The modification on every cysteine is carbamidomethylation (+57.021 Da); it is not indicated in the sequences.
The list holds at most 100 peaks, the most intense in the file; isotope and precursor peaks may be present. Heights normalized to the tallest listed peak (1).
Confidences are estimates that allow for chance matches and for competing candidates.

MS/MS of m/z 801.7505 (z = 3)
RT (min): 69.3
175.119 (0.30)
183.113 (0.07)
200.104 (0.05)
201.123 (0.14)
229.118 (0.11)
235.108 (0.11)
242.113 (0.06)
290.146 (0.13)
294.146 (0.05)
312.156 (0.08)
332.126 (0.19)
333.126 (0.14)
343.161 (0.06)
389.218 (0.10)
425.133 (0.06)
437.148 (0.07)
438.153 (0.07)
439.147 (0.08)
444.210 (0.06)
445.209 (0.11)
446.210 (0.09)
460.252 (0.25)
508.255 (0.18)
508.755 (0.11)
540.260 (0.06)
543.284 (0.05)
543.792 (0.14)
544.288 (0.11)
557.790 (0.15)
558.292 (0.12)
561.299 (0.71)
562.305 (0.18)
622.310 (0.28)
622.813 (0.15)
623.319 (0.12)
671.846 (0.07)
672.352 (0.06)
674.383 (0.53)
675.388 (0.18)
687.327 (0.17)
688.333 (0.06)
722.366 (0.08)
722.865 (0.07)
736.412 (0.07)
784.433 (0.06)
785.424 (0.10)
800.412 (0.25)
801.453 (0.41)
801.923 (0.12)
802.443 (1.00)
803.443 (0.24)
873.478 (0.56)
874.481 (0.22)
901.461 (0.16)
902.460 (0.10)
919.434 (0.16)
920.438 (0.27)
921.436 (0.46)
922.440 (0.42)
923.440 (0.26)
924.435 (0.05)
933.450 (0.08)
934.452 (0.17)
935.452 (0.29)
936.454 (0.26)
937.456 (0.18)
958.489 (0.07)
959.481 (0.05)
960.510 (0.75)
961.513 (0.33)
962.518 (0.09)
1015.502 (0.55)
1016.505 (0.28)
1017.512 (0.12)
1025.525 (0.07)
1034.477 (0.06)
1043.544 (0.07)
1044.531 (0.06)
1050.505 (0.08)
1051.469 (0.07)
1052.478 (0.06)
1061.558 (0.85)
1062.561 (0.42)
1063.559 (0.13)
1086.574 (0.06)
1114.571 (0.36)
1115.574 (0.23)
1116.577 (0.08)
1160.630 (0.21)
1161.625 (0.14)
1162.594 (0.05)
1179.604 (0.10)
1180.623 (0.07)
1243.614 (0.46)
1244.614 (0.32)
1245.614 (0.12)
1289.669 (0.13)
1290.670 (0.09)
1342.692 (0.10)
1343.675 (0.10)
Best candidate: AM(+15.99)IAHFITGGVEVTSAQITAVDR (prob. 0.99)
Mods: oxidation on M2 | Share of listed intensity explained: 63% | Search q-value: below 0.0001 | Organism: Ectocarpus siliculosus | Neutral mass: 2402.230 Da | Order not shown by the fragments: A1-H5, I7-T8, A16-Q17
Fragment ions: 175.119: y(1)+ +R; 290.146: y(2)+ +D; 389.218: y(3)+ +V; 460.252: y(4)+ +A; 561.299: y(5)+ +T; 674.383: y(6)+ +I; 873.478: y(8)+ +AQ; 960.510: y(9)+ +S; 1061.558: y(10)+ +T; 1160.630: y(11)+ +V; 1289.669: y(12)+ +E; 540.260: b(5)+; 687.327: b(6)+ +F; 901.461: b(8)+ +IT; 958.489: b(9)+ +G; 1015.502: b(10)+ +G; 508.255: b(10)++; 1114.571: b(11)+ +V; 557.790: b(11)++; 1243.614: b(12)+ +E; 622.310: b(12)++; 1342.692: b(13)+ +V; 671.846: b(13)++; 722.366: b(14)++ +T; 543.284: y(5)-H2O+; 784.433: y(7)-H2O+; 1043.544: y(10)-H2O+; 1044.531: y(10)-NH3+; 736.412: b(7)-CH4SO+; 1086.574: a(11)+; 183.113: int VT-H2O; 200.104: int AQ; 201.123: int VT; 229.118: int VE; 343.161: int GGVE; 508.755: b(10)++ isotope; 558.292: b(11)++ isotope; 562.305: y(5)+ isotope; 622.813: b(12)++ isotope; 623.319: b(12)++ 2nd isotope; 672.352: b(13)++ isotope; 675.388: y(6)+ isotope; 688.333: b(6)+ isotope; 722.865: b(14)++ isotope; 874.481: y(8)+ isotope; 902.460: b(8)+ isotope; 961.513: y(9)+ isotope; 962.518: y(9)+ 2nd isotope; 1016.505: b(10)+ isotope; 1017.512: b(10)+ 2nd isotope; 1062.561: y(10)+ isotope; 1063.559: y(10)+ 2nd isotope; 1115.574: b(11)+ isotope; 1116.577: b(11)+ 2nd isotope; 1161.625: y(11)+ isotope; 1244.614: b(12)+ isotope; 1245.614: b(12)+ 2nd isotope; 1290.670: y(12)+ isotope

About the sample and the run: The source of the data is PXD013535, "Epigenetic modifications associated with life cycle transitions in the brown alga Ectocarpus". The analysed material came from Ectocarpus siliculosus. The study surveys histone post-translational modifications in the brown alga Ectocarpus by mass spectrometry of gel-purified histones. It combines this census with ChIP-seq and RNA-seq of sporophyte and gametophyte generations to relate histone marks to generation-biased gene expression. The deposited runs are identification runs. Experimental condition: strain: Ec32; material: histones from isolated nuclei; extract: acid-extracted histones, SDS-PAGE gel band, protease digest. Digestion of the proteins employed trypsin. Tandem mass spectra were obtained on Q Exactive HF-X by means of HCD fragmentation.